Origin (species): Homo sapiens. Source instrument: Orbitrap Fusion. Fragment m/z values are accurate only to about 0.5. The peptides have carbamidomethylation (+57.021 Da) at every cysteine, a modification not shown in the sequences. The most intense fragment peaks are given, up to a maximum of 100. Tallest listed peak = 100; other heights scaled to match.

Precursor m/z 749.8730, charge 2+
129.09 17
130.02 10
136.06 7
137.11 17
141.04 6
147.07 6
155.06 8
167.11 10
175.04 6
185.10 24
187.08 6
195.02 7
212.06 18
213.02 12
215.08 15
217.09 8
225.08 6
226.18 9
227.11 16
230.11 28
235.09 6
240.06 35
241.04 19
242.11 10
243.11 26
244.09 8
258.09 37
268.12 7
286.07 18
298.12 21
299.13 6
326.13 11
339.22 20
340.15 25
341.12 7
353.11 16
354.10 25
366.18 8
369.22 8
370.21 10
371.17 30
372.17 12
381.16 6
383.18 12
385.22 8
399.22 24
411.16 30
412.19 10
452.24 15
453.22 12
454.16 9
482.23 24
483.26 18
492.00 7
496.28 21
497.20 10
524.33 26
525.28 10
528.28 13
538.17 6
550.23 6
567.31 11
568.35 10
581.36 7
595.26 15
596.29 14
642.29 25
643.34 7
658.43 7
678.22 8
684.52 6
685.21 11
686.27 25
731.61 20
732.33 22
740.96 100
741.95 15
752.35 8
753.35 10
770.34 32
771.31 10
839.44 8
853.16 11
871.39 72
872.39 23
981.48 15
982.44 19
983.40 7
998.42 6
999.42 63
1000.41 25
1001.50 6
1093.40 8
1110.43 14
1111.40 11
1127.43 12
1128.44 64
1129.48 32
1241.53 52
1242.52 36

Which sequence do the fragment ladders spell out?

Taking the precursor at m/z 749.8730 with its charge of 2+, we get a neutral mass of 1497.731 Da.

The y series is read from the C-terminus and starts from water plus a proton (19.018):
y? 185.10: +166.08 = an unread stretch
y? 286.07: +100.97 = T
y? 399.22: +113.15 = L/I
y? 528.28: +129.06 = E
y? 642.29: +114.01 = N
y? 770.34: +128.05 = K/Q
y? 871.39: +101.05 = T
y? 999.42: +128.03 = K/Q
y? 1128.44: +129.02 = E
y? 1241.53: +113.09 = L/I
From the final y ion to the whole peptide (MH+): 257.21 = a gap (could be A + W, or C(+57.02) + P, or E + K/Q, or R + T, in either order)

b series, N-terminal residue first, counted from a proton (1.007):
b2 258.09: +257.08 = a gap (could be A + W, or C(+57.02) + P, or E + K/Q, or R + T, in either order)
b3 371.17: +113.08 = L/I

Sequence with mass gaps: [257.08 Da]LE(K/Q)T(K/Q)NELT[166.08 Da]. Any L could be I.

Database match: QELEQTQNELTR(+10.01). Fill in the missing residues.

Gap 257.08 -> QE (257.101)
Gap 166.08 -> R(+10.01) (166.109)
Peptide mass: 1497.730 Da (calculated).

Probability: 99%
Peaks accounted for:
precursor-H2O^2	740.96
y7	871.39
y9	1128.44
y8	999.42
y10	1241.53
b2	258.09
y10 M+1	1242.52
b2-H2O	240.06
y9 M+1	1129.48
y6	770.34
b3	371.17
a2	230.11
y8 M+1	1000.41
b3-NH3	354.10
y5	642.29
y3	399.22
y1	185.10
b4-H2O	482.23
y7 M+1	872.39
y8-NH3	982.44
y2	286.07
b3-H2O	353.11
y8-H2O	981.48
y4	528.28
y6-NH3	753.35
y6 M+1	771.31
y1-H2O	167.11
y6-H2O	752.35
b7-H2O	839.44
y2-H2O	268.12
y5 M+1	643.34
y8-NH3 M+1	983.40
y3-H2O	381.16